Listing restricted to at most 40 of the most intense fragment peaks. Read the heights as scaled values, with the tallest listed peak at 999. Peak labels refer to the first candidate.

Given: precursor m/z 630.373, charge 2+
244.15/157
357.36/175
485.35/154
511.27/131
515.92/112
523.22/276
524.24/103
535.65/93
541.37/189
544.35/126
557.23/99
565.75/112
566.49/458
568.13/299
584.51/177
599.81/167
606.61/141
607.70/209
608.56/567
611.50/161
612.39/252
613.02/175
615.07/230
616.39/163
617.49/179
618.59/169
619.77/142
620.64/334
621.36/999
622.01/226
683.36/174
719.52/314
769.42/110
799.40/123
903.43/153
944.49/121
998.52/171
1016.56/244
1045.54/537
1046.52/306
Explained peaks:
244.15 y(2) +PK
357.36 y(3) +I
485.35 y(4) +Q
584.51 y(5) +V
683.36 y(6) +V
944.49 y(8) +NF
1045.54 y(9) +T
523.22 y(9)++
903.43 b(8)
1016.56 b(9) +I
998.52 b(9)-H2O
621.36 precursor-H2O++
1046.52 y(9) M+1
Putative peptide: TITNFVVQIPK [99%]
Modified residues: none; Elemental formula: C59H98N14O16; Calculated mass: 1258.7285 Da; Intensity explained: 40%; Protein: Ran-specific GTPase-activating protein 30 (YRB30, P53107); Protein positions: 31-41; Order taken from the database: T1-I2, N4-F5, P10-K11

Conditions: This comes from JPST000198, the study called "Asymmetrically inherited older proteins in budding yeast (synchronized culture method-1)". The biological material was derived from Saccharomyces cerevisiae. Conditions of this sample: material: daughter cells; treatment: alpha-factor synchronization; time: one cell cycle after G1 release; fraction: fraction 22. Digestion was done with trypsin. Instrument: LTQ Orbitrap. Fragments were measured at unit resolution, so match them within 0.5 m/z.